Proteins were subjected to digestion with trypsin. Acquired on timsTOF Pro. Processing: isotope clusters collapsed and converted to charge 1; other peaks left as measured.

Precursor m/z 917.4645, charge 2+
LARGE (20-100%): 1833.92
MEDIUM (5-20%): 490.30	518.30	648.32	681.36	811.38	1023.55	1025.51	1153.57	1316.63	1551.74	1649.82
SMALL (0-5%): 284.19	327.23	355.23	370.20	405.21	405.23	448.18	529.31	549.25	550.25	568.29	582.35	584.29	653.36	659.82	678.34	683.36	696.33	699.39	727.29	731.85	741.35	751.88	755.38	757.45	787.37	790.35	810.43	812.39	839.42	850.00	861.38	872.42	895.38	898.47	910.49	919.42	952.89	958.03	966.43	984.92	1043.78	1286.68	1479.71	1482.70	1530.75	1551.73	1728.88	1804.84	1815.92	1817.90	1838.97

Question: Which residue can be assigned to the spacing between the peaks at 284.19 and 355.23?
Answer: gap=71.04; residue=alanine (A); residue mass=71.04

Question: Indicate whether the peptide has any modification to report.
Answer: Yep: hydroxyisobutyrylation on K8.

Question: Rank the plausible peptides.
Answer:
1) ALVAYYQK[+86.0368]YVDEASK - 0.90

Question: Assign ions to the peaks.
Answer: b_3 at 284.19, b_4 at 355.23, a_5 at 490.30, b_5 at 518.30, y_5 at 549.25, y_9-H2O^2+ at 568.29, y_6 at 648.32, a_6 at 653.36, b_6 at 681.36, y_7 at 811.38, b_8 at 1023.55, y_8 at 1025.51, y_9 at 1153.57, y_10 at 1316.63, y_11 at 1479.71, y_13 at 1649.82, prec at 1833.92